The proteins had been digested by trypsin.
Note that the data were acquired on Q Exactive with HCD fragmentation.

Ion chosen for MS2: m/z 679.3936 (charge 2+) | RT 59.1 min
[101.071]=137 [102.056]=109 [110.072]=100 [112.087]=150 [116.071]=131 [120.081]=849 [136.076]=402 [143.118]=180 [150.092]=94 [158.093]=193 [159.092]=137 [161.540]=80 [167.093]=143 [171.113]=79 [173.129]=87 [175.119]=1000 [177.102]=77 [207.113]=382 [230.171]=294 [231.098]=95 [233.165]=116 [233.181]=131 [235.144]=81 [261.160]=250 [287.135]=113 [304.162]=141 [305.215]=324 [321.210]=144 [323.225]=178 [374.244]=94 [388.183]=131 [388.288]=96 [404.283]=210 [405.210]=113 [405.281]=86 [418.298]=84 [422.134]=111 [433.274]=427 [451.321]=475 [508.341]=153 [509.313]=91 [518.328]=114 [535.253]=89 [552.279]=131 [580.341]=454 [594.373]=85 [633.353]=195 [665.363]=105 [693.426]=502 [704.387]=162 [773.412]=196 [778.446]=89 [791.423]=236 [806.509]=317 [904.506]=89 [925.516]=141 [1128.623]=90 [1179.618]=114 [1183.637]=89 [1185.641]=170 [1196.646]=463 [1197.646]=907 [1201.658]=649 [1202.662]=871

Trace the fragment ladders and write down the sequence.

The precursor at m/z 679.3936 with charge 2+ has a neutral mass of 1356.773 Da.

Here is the y series, read from the C-terminus and starting from water plus a proton (19.018):
y1 175.119: +156.101 = R
y2 304.162: +129.043 = E
y3 405.210: +101.048 = T
y4 552.279: +147.069 = F
y5 665.363: +113.084 = L/I
y6 778.446: +113.083 = L/I
y7 925.516: +147.070 = F
Step from the last y ion to MH+: 432.26 = Q with the terminal +304.21

Reading the b ions from the N-terminus, with a proton (1.007) as the start:
b1 433.274: +432.267 = Q with the terminal +304.21
b2 580.341: +147.067 = F
b3 693.426: +113.085 = L/I
b4 806.509: +113.083 = L/I

Matched peptide: [TMTpro]-QFLLFTER. Calculated mass: 1356.773 Da. These steps cannot tell L from I.

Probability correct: 99%
Ion assignments:
- imm. Q, 101.071
- imm. E, 102.056
- imm. R-NH3, 112.087
- imm. F, 120.081
- y1-NH3, 158.093
- y1, 175.119
- y2-NH3, 287.135
- y2, 304.162
- intact tag, 305.215
- int. FLL, 374.244
- y3-NH3, 388.183
- y3, 405.210
- a1, 405.281
- b1, 433.274
- y4-NH3, 535.253
- y4, 552.279
- b2, 580.341
- y5, 665.363
- b3, 693.426
- y6, 778.446
- b4, 806.509
- y7, 925.516